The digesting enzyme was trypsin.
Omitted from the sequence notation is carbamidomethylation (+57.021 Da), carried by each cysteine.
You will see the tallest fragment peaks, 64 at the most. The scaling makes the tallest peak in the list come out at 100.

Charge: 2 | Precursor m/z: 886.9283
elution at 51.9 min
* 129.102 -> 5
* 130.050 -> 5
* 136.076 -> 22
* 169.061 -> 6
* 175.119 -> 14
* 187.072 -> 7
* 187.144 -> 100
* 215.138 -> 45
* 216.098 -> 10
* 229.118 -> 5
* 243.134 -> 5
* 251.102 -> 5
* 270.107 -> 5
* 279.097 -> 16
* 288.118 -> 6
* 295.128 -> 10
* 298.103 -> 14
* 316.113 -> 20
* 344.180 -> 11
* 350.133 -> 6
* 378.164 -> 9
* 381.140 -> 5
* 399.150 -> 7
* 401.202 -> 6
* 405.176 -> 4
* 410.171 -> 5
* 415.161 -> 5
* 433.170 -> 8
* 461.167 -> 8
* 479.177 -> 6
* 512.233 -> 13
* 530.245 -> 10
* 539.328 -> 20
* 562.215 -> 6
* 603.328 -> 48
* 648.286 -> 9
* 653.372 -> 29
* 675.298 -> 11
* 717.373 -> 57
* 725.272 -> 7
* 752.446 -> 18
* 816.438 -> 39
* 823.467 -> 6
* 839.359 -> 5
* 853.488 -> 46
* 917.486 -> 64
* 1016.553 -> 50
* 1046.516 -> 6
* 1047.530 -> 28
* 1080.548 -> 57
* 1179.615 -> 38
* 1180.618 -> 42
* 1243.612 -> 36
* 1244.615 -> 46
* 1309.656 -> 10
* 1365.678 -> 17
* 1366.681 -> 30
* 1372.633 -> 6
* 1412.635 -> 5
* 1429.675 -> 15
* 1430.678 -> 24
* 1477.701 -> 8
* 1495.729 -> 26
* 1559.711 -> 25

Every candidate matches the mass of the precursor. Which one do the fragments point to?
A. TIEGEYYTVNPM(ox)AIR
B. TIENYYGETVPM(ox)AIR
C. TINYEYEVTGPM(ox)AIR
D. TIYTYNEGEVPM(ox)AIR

TIEGEYYTVNPM(ox)AIR, labeled A. Per candidate, the matched b and y ions number 12 for A, 5 for B, 3 for C and 3 for D.

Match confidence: 99%
Ion assignments: y1 at 175.119 | y5 at 603.328 | y6 at 717.373 | y7 at 816.438 | y8 at 917.486 | y9 at 1080.548 | y10 at 1243.612 | y12 at 1429.675 | b2 at 215.138 | b3 at 344.180 | b4 at 401.202 | b5 at 530.245 | y5-CH4SO at 539.328 | y6-CH4SO at 653.372 | y8-CH4SO at 853.488 | y9-CH4SO at 1016.553 | y10-CH4SO at 1179.615 | y12-CH4SO at 1365.678 | b5-H2O at 512.233 | b6-H2O at 675.298 | a2 at 187.144 | int. EG-H2O at 169.061 | int. EG at 187.072 | int. IE at 243.134 | int. EGE-H2O at 298.103 | int. EGE at 316.113 | int. GEY at 350.133 | int. EGEY at 479.177 | imm Y at 136.076 | y10-CH4SO M+1 at 1180.618 | y10 M+1 at 1244.615 | y12 M+1 at 1430.678